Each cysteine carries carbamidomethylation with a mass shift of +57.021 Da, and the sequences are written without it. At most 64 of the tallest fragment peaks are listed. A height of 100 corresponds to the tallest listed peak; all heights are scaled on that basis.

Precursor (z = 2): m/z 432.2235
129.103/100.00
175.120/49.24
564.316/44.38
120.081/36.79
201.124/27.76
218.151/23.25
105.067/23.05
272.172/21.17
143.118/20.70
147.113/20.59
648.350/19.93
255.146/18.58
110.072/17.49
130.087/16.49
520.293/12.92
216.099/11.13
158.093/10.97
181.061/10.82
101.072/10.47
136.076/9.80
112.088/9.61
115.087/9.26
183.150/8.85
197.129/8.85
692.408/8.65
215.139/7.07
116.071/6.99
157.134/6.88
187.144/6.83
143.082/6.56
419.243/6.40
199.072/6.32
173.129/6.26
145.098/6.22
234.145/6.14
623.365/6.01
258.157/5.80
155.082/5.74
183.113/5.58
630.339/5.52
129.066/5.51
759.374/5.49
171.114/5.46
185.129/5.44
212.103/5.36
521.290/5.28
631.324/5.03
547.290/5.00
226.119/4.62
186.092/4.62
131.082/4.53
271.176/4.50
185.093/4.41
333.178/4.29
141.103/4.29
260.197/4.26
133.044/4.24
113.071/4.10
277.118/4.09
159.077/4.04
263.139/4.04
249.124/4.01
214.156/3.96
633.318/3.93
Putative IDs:
#1 SQQTFPR (very likely, 95%)
Mods: none
Monoisotopic mass: 862.4297 Da
Cleavages seen: 5 of 6
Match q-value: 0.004
Source protein: Fatty acid synthase subunit beta (cel-2, V5IMJ4)
Residues: 322-328
Taxon: Neurospora crassa
Measured neutral mass: 862.432 Da
Ion assignments: 175.120 y1; 272.172 y2; 419.243 y3; 520.293 y4; 648.350 y5; 216.099 b2; 158.093 y1-NH3; 255.146 y2-NH3; 630.339 y5-H2O; 631.324 y5-NH3; 199.072 b2-NH3; 101.072 Imm-Q; 112.088 Imm-R-NH3; 120.081 Imm-F

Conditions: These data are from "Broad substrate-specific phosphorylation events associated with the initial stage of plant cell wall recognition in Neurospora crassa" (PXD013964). The analysed material came from Neurospora crassa. The sample: strain: FGSC 2489; genotype: wild type; medium: Vogel's salts, pre-grown on 2% sucrose; treatment: cellobiose; dose: 0.5%; time: 2 minute. The proteins were cleaved with trypsin. Source instrument: Q Exactive.